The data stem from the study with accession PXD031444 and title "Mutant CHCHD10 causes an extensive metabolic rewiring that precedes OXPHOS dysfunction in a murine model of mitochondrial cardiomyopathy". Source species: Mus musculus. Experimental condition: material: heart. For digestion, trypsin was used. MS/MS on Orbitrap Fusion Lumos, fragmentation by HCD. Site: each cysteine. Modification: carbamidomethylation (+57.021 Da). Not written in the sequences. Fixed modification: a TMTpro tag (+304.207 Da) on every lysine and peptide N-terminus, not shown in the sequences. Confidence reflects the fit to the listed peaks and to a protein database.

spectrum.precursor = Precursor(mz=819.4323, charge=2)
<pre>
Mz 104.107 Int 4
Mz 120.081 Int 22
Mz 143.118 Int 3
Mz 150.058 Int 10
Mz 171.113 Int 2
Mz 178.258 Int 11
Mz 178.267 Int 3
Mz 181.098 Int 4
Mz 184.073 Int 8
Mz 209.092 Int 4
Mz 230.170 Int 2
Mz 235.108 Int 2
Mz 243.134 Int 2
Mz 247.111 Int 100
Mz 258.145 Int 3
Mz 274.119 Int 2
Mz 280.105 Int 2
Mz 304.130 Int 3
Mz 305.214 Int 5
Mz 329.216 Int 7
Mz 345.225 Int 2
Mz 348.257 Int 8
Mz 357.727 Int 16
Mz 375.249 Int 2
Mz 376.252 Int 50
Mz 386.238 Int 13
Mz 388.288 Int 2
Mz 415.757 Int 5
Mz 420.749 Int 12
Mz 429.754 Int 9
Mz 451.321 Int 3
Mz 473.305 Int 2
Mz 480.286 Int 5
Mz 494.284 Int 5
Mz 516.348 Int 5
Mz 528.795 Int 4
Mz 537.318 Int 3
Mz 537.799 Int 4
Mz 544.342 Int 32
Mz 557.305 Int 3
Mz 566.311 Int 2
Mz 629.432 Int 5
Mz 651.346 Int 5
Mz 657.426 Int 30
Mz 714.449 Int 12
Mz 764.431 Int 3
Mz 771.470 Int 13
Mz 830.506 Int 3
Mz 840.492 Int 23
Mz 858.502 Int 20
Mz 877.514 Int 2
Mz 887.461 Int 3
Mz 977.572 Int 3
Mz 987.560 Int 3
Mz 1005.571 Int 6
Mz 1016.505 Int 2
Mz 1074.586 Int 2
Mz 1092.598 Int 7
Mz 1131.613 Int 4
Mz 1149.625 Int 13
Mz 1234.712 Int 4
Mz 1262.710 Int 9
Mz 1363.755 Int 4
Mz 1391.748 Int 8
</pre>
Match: APALGGSFSGLEPM 99%
Modified residues: only the fixed ones | Share of listed intensity explained: 73% | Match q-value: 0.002 | Source protein: Acyl-coenzyme A thioesterase 2, mitochondrial (Acot2, Q9QYR9) | Residues: 106-119 | Organism: Mus musculus | Termini: one end was not made by the enzyme | Order not shown by the fragments: none
Labelled peaks:
<pre>
Mz 104.107 Int 4 unassigned
Mz 120.081 Int 22 immonium F
Mz 143.118 Int 3 internal-LG-CO
Mz 150.058 Int 10 y(1)
Mz 171.113 Int 2 internal-LG
Mz 178.258 Int 11 unassigned
Mz 178.267 Int 3 unassigned
Mz 181.098 Int 4 unassigned
Mz 184.073 Int 8 unassigned
Mz 209.092 Int 4 unassigned
Mz 230.170 Int 2 unassigned
Mz 235.108 Int 2 internal-SF
Mz 243.134 Int 2 internal-LE
Mz 247.111 Int 100 y(2)
Mz 258.145 Int 3 internal-SGL
Mz 274.119 Int 2 unassigned
Mz 280.105 Int 2 unassigned
Mz 304.130 Int 3 unassigned
Mz 305.214 Int 5 cleaved tag
Mz 329.216 Int 7 unassigned
Mz 345.225 Int 2 unassigned
Mz 348.257 Int 8 a(1)
Mz 357.727 Int 16 unassigned
Mz 375.249 Int 2 unassigned
Mz 376.252 Int 50 b(1)
Mz 386.238 Int 13 unassigned
Mz 388.288 Int 2 unassigned
Mz 415.757 Int 5 unassigned
Mz 420.749 Int 12 unassigned
Mz 429.754 Int 9 unassigned
Mz 451.321 Int 3 unassigned
Mz 473.305 Int 2 b(2)
Mz 480.286 Int 5 unassigned
Mz 494.284 Int 5 unassigned
Mz 516.348 Int 5 a(3)
Mz 528.795 Int 4 unassigned
Mz 537.318 Int 3 unassigned
Mz 537.799 Int 4 unassigned
Mz 544.342 Int 32 b(3)
Mz 557.305 Int 3 unassigned
Mz 566.311 Int 2 unassigned
Mz 629.432 Int 5 a(4)
Mz 651.346 Int 5 unassigned
Mz 657.426 Int 30 b(4)
Mz 714.449 Int 12 b(5)
Mz 764.431 Int 3 unassigned
Mz 771.470 Int 13 b(6)
Mz 830.506 Int 3 a(7)
Mz 840.492 Int 23 b(7)-H2O
Mz 858.502 Int 20 b(7)
Mz 877.514 Int 2 unassigned
Mz 887.461 Int 3 unassigned
Mz 977.572 Int 3 a(8)
Mz 987.560 Int 3 b(8)-H2O
Mz 1005.571 Int 6 b(8)
Mz 1016.505 Int 2 unassigned
Mz 1074.586 Int 2 b(9)-H2O
Mz 1092.598 Int 7 b(9)
Mz 1131.613 Int 4 b(10)-H2O
Mz 1149.625 Int 13 b(10)
Mz 1234.712 Int 4 a(11)
Mz 1262.710 Int 9 b(11)
Mz 1363.755 Int 4 a(12)
Mz 1391.748 Int 8 b(12)
</pre>